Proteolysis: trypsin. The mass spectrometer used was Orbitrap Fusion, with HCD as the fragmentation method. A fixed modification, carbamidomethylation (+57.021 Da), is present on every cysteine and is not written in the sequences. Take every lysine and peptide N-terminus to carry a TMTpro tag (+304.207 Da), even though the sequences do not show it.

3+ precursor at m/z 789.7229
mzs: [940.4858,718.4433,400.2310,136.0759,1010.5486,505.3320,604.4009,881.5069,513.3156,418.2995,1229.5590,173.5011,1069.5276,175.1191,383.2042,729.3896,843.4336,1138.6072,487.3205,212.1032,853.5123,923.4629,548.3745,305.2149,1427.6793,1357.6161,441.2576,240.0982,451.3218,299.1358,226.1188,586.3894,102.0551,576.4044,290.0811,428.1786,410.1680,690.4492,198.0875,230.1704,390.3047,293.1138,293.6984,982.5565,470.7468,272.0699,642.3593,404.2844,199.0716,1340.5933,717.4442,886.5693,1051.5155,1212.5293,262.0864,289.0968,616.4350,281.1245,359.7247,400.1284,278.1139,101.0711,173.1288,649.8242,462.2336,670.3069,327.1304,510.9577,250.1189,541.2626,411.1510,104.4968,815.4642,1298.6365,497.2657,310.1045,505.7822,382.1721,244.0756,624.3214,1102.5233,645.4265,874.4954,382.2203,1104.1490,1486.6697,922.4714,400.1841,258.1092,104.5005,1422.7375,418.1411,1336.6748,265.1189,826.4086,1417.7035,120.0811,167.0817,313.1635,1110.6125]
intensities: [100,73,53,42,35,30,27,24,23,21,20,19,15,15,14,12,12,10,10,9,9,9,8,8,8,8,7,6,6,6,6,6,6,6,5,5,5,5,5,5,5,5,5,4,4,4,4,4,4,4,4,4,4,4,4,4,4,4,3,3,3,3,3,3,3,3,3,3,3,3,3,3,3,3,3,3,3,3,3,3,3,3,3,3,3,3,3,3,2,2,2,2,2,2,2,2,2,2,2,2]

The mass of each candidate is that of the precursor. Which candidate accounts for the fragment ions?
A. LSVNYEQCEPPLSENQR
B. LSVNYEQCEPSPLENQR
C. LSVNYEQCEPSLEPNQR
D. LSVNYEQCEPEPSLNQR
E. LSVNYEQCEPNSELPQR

The answer is E.

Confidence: firm, 99%
Fragment assignments:
| m/z | ion |
|---|---|
| 175.1191 | y1 |
| 400.2310 | y3 |
| 513.3156 | y4 |
| 642.3593 | y5 |
| 729.3896 | y6 |
| 843.4336 | y7 |
| 940.4858 | y8 |
| 470.7468 | y8²⁺ |
| 1069.5276 | y9 |
| 1229.5590 | y10 |
| 1357.6161 | y11 |
| 1486.6697 | y12 |
| 418.2995 | b1 |
| 505.3320 | b2 |
| 604.4009 | b3 |
| 718.4433 | b4 |
| 881.5069 | b5 |
| 1010.5486 | b6 |
| 1138.6072 | b7 |
| 1298.6365 | b8 |
| 1427.6793 | b9 |
| 382.2203 | y3-H2O |
| 383.2042 | y3-NH3 |
| 826.4086 | y7-NH3 |
| 922.4714 | y8-H2O |
| 923.4629 | y8-NH3 |
| 462.2336 | y8-NH3²⁺ |
| 1051.5155 | y9-H2O |
| 1212.5293 | y10-NH3 |
| 1340.5933 | y11-NH3 |
| 670.3069 | y11-H2O²⁺ |
| 487.3205 | b2-H2O |
| 586.3894 | b3-H2O |
| 390.3047 | a1 |
| 576.4044 | a3 |
| 690.4492 | a4 |
| 853.5123 | a5 |
| 982.5565 | a6 |
| 1110.6125 | a7 |
| 212.1032 | int PN |
| 226.1188 | int PQ |
| 240.0982 | int EQ-H2O |
| 250.1189 | int NY-CO |
| 258.1092 | int EQ |
| 262.0864 | int CE-CO |
| 265.1189 | int YE-CO |
| 272.0699 | int CE-H2O |
| 278.1139 | int NY |
| 281.1245 | int PNS-H2O |
| 289.0968 | int QC |
| 290.0811 | int CE |
| 293.1138 | int YE |
| 299.1358 | int PNS |
| 400.1284 | int EQC-H2O |
| 418.1411 | int EQC |
| 428.1786 | int EPNS |
| 541.2626 | int PNSEL |
| 101.0711 | Q immonium |
| 102.0551 | E immonium |
| 136.0759 | Y immonium |
| 305.2149 | whole tag |